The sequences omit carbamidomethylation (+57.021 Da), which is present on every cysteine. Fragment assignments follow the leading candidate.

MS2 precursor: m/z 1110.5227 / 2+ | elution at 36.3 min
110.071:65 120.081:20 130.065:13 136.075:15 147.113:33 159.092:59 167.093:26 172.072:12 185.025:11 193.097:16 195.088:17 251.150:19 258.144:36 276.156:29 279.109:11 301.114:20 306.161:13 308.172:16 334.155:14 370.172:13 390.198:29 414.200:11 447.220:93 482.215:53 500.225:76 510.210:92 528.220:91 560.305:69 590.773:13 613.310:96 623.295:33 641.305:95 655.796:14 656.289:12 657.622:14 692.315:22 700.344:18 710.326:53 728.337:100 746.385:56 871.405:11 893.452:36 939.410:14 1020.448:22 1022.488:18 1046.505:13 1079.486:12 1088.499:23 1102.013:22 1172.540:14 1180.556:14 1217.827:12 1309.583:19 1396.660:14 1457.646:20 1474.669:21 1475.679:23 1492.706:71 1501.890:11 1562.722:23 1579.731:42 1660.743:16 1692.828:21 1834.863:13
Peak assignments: H immonium 110.071, F immonium 120.081, y1 147.113, W immonium 159.092, internal GH-CO 167.093, internal GN 172.072, internal GH 195.088, internal HL 251.150, y2-H2O 258.144, y2 276.156, internal GNE 301.114, internal FW-CO 306.161, internal GHL 308.172, internal FW 334.155, internal PTGN 370.172, y3 390.198, internal LGNE 414.200, y4 447.220, a5 500.225, b5-H2O 510.210, b5 528.220, y5 560.305, b12-H2O²⁺ 590.773, a6 613.310, b6-H2O 623.295, b6 641.305, a7 700.344, b7-H2O 710.326, b7 728.337, y6 746.385, y7 893.452, y8 1022.488, b11-H2O 1079.486, precursor-NH3²⁺ 1102.013, b13-H2O 1309.583, b14-NH3 1457.646, b14 1474.669, y13-NH3 1475.679, y13 1492.706, y14-NH3 1562.722, y14 1579.731, b15 1660.743, y15 1692.828
ID: EGFGHLSPTGNTEFWLGNEK [high]
Modifications: none | Formula: C100H142N26O32 | Mass error: +1.1 ppm | Backbone bonds with an ion: 11 of 19 | Precursor neutral mass: 2219.031 Da | Residues whose order the peaks leave open: E1-H5, P8-T12

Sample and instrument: Proteins were cut into peptides with trypsin. Measurements were performed with Q Exactive as the instrument.